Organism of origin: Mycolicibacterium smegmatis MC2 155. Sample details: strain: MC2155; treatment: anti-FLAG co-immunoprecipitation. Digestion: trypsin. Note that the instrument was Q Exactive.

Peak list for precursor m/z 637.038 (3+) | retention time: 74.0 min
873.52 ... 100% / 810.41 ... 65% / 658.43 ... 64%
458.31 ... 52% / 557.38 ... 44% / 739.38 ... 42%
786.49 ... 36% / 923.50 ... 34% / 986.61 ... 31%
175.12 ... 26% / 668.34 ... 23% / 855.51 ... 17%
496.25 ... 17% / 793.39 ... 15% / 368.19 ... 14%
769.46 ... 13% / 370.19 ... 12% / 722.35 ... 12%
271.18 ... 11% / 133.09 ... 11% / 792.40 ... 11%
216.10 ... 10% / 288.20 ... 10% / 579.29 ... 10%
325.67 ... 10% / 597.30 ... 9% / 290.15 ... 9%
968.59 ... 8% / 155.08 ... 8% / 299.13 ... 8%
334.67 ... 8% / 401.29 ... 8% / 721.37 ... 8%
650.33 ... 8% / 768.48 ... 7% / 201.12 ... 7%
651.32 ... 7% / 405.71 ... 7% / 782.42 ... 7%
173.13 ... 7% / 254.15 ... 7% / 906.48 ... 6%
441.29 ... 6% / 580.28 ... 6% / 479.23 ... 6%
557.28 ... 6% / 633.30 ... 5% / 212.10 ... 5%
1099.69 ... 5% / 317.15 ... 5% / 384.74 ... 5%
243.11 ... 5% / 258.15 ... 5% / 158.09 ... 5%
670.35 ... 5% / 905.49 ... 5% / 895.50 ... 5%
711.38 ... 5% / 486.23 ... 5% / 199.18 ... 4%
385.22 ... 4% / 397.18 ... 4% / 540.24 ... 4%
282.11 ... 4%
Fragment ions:
y1+ +R 175.12
y2+ +L 288.20
y3+ +L 401.29
y4+ +G 458.31
y5+ +V 557.38
y6+ +T 658.43
y7+ +Q 786.49
y8+ +S 873.52
y9+ +L 986.61
y10+ +L 1099.69
b2+ +PG 155.08
b3+ +V 254.15
b4+ +N 368.19
b5+ +Q 496.25
b6+ +T 597.30
b7+ +A 668.34
b8+ +A 739.38
b9+ +A 810.41
b10+ +L 923.50
y1-NH3+ 158.09
y2-NH3+ 271.18
y4-NH3+ 441.29
y7-H2O+ 768.48
y7-NH3+ 769.46
y7-H2O++ 384.74
y8-H2O+ 855.51
y9-H2O+ 968.59
b5-NH3+ 479.23
b6-H2O+ 579.29
b6-NH3+ 580.28
b7-H2O+ 650.33
b7-NH3+ 651.32
b8-H2O+ 721.37
b8-NH3+ 722.35
b9-H2O+ 792.40
b9-NH3+ 793.39
b10-H2O+ 905.49
b10-NH3+ 906.48
a8+ 711.38
a9+ 782.42
a10+ 895.50
int. LS-CO 173.13
int. LS 201.12
int. SQ 216.10
int. NQ 243.11
int. TVG 258.15
int. SQT 317.15
Likeliest peptide: PGVNQTAAALLSQTVGLLR - 0.99
Molecular formula: C83H145N25O26
Intensity explained: 88%
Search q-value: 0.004
Measured neutral mass: 1908.092 Da
Residues the ladder does not order: P1-G2